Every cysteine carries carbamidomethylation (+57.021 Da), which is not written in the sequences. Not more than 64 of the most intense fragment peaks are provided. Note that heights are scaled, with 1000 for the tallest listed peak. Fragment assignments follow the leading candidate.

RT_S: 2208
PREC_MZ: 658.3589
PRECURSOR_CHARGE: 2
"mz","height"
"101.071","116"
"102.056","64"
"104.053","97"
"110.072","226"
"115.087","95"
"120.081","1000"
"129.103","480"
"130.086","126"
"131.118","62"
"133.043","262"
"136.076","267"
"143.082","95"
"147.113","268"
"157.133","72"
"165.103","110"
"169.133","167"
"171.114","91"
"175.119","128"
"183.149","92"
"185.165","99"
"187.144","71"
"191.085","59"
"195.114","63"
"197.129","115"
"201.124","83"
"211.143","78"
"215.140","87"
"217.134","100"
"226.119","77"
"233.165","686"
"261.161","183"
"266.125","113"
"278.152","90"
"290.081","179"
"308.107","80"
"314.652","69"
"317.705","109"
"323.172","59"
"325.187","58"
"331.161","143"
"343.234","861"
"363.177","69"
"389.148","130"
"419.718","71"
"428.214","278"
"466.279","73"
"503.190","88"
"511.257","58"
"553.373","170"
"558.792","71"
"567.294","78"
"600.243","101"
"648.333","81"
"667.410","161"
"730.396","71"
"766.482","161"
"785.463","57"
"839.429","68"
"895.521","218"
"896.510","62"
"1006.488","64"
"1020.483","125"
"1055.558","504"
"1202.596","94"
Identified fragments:
ion	m/z
y1 +K	147.113
y3 +PV	343.234
y5 +PI	553.373
y6 +N	667.410
y7 +V	766.482
y8 +E	895.521
y9 +C	1055.558
b2 +LF	261.161
y1-H2O	129.103
y1-NH3	130.086
a2	233.165
PV-CO internal	169.133
PI-CO internal	183.149
PV internal	197.129
PI internal	211.143
CE internal	290.081
FC internal	308.107
NPI internal	325.187
CEV internal	389.148
CEVN internal	503.190
imm E	102.056
imm F	120.081
imm C(cam)	133.043
Match: LFCEVNPIPVK (0.99)
Formula: C61H98N14O16S | Theoretical neutral mass: 1314.7006 Da | Cleavages seen: 7 of 10 | Protein match: 4-hydroxy-tetrahydrodipicolinate synthase (dapA, B0M935) | Residues: 248-258 | Protein's organism: Anaerostipes caccae | Order not fixed by the main ion series: L1-F2, P7-I8, P9-V10

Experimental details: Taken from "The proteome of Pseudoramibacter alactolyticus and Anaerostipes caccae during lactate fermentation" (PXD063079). Species listed for the study: Anaerostipes caccae and Pseudoramibacter alactolyticus. Sample conditions: material: cells; time: mid-exponential phase. The protease here was trypsin. Fragmentation was carried out by HCD, with Q Exactive as the instrument.